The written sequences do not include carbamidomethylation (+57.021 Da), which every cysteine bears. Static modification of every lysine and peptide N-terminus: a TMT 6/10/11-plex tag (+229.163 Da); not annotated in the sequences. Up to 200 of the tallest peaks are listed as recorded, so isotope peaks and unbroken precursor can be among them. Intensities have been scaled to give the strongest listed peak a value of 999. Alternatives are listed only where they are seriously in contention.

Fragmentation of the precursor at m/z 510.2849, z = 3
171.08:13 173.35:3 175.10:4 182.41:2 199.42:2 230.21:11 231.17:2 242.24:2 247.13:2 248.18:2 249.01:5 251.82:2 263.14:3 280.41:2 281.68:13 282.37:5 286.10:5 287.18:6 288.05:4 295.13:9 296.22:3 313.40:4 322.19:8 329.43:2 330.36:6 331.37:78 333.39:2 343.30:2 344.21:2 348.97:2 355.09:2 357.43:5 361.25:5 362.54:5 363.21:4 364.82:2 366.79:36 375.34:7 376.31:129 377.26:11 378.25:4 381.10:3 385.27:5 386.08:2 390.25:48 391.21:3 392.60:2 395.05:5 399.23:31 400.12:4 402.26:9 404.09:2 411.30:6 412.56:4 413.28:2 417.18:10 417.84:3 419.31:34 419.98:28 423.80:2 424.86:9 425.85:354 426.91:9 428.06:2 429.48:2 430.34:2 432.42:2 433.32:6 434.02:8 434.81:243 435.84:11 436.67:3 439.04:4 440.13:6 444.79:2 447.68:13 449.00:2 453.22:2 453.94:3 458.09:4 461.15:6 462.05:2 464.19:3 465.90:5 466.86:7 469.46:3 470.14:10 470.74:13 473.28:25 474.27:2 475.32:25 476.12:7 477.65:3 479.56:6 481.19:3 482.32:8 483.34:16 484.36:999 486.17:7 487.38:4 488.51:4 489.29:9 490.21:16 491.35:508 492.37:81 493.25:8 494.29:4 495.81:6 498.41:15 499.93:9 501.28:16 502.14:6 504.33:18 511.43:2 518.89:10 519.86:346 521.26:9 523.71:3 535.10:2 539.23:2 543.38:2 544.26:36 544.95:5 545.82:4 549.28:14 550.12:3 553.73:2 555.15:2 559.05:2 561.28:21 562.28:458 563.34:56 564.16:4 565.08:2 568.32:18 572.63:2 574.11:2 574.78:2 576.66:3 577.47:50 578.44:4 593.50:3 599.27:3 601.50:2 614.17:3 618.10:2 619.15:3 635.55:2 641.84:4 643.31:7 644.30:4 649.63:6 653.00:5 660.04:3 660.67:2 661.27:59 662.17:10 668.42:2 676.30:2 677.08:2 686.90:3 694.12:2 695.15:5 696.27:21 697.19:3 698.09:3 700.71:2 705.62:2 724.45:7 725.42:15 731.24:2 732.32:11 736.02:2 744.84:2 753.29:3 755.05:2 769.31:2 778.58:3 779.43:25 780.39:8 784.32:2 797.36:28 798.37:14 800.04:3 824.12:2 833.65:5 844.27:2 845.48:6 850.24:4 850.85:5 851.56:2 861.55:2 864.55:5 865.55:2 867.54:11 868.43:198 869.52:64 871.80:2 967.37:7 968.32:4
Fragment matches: 376.31 y1 +K; 491.35 y2 +D; 562.28 y3 +A; 661.27 y4 +V; 331.37 y4^2+; 366.79 y5^2+ +A; 696.27 b4; 797.36 b5 +T; 399.23 b5^2+; 868.43 b6 +A; 434.81 b6^2+; 484.36 b7^2+ +V; 519.86 b8^2+ +A; 577.47 b9^2+ +D; 473.28 y2-H2O; 544.26 y3-H2O; 779.43 b5-H2O; 390.25 b5-H2O^2+; 425.85 b6-H2O^2+; 475.32 b7-H2O^2+; 377.26 y1 iso1; 474.27 y2-H2O iso1; 492.37 y2 iso1; 563.34 y3 iso1; 662.17 y4 iso1; 697.19 b4 iso1; 780.39 b5-H2O iso1; 798.37 b5 iso1; 869.52 b6 iso1
Putative peptide: GDFFTAVADK (0.99)
Chemical formula: C65[13C]8H111N13[15N]2O20; Calculated monoisotopic mass: 1527.8339 Da; Error: -0.7 ppm; Bonds covered: 6 of 9; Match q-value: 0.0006; Neutral mass: 1527.833 Da; Residues the ladder does not order: G1-F4

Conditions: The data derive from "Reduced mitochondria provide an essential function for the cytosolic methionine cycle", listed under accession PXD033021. Sample origin: Paratrimastix pyriformis. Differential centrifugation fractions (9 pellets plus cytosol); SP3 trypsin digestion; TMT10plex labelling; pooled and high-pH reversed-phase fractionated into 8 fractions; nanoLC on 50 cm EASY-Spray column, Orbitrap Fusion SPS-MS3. Sample details: material: cells; tmt channels: differential centrifugation subcellular fractions (LOPIT). The protein sample was treated with trypsin for digestion. Mass spectrometer: Orbitrap Fusion. Fragmentation method: CID. Fragment masses are of low resolution, good to about 0.5 m/z.